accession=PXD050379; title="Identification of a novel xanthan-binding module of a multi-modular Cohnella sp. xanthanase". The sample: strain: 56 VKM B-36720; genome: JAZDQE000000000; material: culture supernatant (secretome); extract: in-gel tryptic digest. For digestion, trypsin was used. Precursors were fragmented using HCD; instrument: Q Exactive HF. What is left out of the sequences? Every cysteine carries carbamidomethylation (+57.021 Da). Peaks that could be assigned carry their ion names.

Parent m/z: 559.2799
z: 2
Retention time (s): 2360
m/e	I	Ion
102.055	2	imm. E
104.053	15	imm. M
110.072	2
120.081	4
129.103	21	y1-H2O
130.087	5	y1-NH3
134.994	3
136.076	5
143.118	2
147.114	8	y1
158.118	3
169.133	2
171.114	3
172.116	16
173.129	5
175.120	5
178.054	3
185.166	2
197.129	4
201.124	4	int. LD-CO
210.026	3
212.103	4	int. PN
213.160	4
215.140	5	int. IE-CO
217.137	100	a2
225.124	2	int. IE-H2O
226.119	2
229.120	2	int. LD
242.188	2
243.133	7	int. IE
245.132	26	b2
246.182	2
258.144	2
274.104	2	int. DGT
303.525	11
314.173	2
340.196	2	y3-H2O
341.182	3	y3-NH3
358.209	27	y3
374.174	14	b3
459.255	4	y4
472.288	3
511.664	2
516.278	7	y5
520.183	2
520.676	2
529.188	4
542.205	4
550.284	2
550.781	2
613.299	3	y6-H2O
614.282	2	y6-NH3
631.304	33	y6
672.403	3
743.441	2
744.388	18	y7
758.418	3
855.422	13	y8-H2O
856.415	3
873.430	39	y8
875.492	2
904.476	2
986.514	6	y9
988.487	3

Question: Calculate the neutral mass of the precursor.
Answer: The value is 1116.545 Da, the product of (m/z − 1.00728) and 2.

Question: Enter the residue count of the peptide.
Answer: Peptide length = 10 residues.

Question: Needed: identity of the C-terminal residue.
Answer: Lysine, written K.

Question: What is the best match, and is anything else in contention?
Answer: MIELDGTPNK
Certainty: very strong
Alternative assignments: none found

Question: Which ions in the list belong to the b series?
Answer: b2 and b3.

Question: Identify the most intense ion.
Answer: m/z 217.137 is a2: the first 2 residues (MI), charge 1+, minus CO.

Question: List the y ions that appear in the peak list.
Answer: y1, y3, y4, y5, y6, y7, y8 and y9.

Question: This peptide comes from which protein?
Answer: Enolase (eno, A0ABT6TPL8, Cohnella hashimotonis), residues 94 to 103; it is shared, with other genes numbering 1.